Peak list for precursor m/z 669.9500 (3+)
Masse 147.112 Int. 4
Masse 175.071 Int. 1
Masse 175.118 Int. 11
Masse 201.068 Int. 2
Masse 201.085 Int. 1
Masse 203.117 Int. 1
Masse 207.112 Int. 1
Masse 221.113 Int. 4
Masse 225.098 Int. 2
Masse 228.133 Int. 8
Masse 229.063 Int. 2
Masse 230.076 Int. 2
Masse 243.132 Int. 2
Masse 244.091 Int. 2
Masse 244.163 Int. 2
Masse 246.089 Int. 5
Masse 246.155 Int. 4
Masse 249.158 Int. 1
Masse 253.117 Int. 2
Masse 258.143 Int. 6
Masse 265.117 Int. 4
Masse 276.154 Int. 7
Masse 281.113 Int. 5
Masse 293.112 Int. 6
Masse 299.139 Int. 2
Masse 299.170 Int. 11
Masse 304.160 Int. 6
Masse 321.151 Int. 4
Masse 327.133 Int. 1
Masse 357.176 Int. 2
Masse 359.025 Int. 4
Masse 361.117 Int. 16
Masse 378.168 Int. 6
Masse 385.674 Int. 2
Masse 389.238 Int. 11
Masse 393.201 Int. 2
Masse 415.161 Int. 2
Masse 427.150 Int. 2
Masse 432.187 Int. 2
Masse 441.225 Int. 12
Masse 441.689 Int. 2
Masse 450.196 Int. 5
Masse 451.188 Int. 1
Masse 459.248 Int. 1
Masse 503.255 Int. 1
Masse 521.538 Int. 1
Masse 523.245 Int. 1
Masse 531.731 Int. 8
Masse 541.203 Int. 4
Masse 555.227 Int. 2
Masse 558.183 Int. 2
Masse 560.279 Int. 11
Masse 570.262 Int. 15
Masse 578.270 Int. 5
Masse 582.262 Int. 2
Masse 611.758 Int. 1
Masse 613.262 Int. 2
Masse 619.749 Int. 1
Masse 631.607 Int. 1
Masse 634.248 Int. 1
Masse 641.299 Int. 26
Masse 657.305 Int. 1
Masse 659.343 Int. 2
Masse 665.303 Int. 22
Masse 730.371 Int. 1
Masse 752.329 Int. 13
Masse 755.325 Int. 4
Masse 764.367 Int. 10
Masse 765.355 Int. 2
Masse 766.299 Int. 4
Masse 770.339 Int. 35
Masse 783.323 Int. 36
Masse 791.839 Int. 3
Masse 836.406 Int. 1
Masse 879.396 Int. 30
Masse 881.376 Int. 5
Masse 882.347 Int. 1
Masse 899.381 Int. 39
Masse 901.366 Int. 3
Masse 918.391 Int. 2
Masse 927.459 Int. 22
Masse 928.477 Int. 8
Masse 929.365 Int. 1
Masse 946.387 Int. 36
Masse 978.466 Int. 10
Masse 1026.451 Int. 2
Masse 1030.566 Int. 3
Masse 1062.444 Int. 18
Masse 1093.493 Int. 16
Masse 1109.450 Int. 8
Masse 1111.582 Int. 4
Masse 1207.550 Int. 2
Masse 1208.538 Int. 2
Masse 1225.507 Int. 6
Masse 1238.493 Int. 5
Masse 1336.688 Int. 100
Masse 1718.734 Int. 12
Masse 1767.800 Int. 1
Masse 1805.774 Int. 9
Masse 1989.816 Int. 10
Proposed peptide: DSSHNELYYEEAEHER - 99%
Molecular formula: C84H118N24O34
Calculated monoisotopic mass: 2006.8242 Da
Mass error: +2.0 ppm
Share of listed intensity explained: 48%
Cleavages seen: 14 of 15
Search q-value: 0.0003
Protein's organism: Homo sapiens
Ions assigned: y1 (175.118); y2 (304.160); y3 (441.225); y3²⁺ (221.113); y4 (570.262); y5 (641.299); y5²⁺ (321.151); y6 (770.339); y6²⁺ (385.674); y7 (899.381); y7²⁺ (450.196); y8 (1062.444); y8²⁺ (531.731); y9 (1225.507); y9²⁺ (613.262); y13 (1718.734); y14 (1805.774); y15³⁺ (631.607); b4 (427.150); b5 (541.203); b7 (783.323); b8 (946.387); b9 (1109.450); b9²⁺ (555.227); b10 (1238.493); b10²⁺ (619.749); y6-H2O (752.329); y7-H2O (881.376); y7-NH3 (882.347); b7-NH3 (766.299); b8-NH3 (929.365); a2 (175.071); a7 (755.325); a8 (918.391); internal-EA (201.085); internal-SH (225.098); internal-EL (243.132); internal-NE (244.091); internal-YE-CO (265.117); internal-YE (293.112); internal-YY-CO (299.139); internal-YY (327.133); internal-NEL (357.176)

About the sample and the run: This sample is of Homo sapiens origin. Conditions of this sample: strain: HCT116; material: cells; treatment: doxorubicin and biotin; dose: doxorubicin 1 µM; biotin 50 µM; time: 24 h; medium: McCoy's 5A with dialyzed FBS; extract: streptavidin enrichment of biotinylated proteins. enzyme=trypsin. The experiment used Q Exactive as its mass spectrometer. The peak lists were processed by MaxQuant, which moves fragments of known charge to their 1+ m/z.